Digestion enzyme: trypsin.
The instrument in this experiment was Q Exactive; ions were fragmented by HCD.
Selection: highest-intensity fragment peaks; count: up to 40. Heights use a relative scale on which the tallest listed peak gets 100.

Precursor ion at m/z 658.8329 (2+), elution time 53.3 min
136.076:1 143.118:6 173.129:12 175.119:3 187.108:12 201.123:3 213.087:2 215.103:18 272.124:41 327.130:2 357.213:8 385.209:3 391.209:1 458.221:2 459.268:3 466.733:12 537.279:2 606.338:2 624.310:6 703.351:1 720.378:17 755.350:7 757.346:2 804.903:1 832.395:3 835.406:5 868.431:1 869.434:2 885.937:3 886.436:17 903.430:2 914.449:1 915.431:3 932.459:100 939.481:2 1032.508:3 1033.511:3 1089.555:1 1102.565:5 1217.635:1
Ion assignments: y8 932.46, b3 272.12, b2 215.10, y6 720.38, y8++ 466.73, a2 187.11, a4 357.21, y7 835.41, y10 1102.57, y4 459.27, y1 175.12, b4 385.21, y5 606.34, y8-NH3++ 458.22, int PD 213.09, int PDN 327.13, y6-NH3 703.35, y8-H2O 914.45
First choice: DVGIPDNFGQVR (99%)
Chemical formula: C57H89N17O19; Calculated monoisotopic mass: 1315.6521 Da; Backbone bonds with an ion: 8 of 11
Another precursor seems to contribute: TVYARPGTADAIMSFQSR (3+, m/z 657.66): b2 201.12, y4 537.28, y5 624.31, y6 755.35, y7 868.43, b10 1032.51